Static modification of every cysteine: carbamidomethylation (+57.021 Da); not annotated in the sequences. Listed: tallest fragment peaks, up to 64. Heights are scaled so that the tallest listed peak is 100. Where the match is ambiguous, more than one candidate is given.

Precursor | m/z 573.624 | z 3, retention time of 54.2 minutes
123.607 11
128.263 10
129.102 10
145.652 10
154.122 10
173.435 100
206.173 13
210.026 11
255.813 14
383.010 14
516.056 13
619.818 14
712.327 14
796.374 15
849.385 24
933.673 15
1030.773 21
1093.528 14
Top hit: KPASELLMHTGESYR (confidence 0.60)
Observed mass: 1717.850 Da
Peak annotations:
y6: 712.327
y7: 849.385
y9: 1093.528

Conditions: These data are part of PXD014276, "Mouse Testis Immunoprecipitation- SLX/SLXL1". The biological source of the sample is Mus musculus. The enzyme used for digestion was trypsin. Precursor fragmentation: HCD.